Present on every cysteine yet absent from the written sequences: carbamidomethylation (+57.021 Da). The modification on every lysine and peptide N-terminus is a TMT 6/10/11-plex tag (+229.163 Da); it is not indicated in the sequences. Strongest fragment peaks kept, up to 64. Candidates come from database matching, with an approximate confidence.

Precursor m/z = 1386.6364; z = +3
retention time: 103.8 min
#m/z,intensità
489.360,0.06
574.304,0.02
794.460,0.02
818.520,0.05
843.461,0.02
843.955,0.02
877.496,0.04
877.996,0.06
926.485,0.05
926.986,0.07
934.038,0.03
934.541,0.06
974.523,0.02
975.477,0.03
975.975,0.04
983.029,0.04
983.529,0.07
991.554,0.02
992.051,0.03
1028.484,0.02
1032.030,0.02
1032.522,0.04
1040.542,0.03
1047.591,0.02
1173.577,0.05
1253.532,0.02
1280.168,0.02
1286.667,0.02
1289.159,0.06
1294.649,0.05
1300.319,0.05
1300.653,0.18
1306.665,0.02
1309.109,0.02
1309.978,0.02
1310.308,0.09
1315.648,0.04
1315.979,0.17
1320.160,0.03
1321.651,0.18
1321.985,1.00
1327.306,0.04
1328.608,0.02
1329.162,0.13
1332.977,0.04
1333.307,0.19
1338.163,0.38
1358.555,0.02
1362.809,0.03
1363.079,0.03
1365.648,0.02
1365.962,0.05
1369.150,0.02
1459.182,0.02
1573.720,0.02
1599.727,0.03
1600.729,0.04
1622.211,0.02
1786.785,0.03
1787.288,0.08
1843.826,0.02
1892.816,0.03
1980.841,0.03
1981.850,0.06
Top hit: SEQPNENGNENYM[Oxidation]IDDLPS[Phospho]NKS[Phospho]NDTLDIK (strong, 90%)
PTMs: oxidation on M13, phosphorylation on S19 and phosphorylation on S22
Bond coverage: 9 of 28
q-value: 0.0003
Species: Plasmodium falciparum
Precursor neutral mass: 4156.887 Da
Fragment ions: 489.360 y2, 574.304 b3, 794.460 y10-H3PO4^2, 818.520 y5, 926.485 y12-H3PO4^2, 926.986 y12-H3PO4^2 13C, 975.477 y12^2, 975.975 y12^2 13C, 983.029 y13-H3PO4^2, 983.529 y13-H3PO4^2 13C, 1028.484 b7, 1032.030 y13^2, 1040.542 y14-H3PO4^2, 1047.591 y7, 1328.608 b10, 1980.841 b15, 1981.850 b15 13C

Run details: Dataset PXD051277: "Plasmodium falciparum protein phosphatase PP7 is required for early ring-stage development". Organism: Plasmodium falciparum 3D7. Sample details: strain: 3D7 DiCre PP7-HA:loxP; material: schizonts (saponin-lysed parasite pellet); medium: RPMI 1640 with Albumax II in human erythrocytes; extract: SMOAC phosphopeptide enrichment, basic reversed-phase fractionation; tmt channels: vehicle (DMSO) vs rapamycin-induced PP7 disruption, 5 each; fraction: fraction 4. Proteins were subjected to digestion with trypsin. Data were collected with CID fragmentation on Orbitrap Eclipse.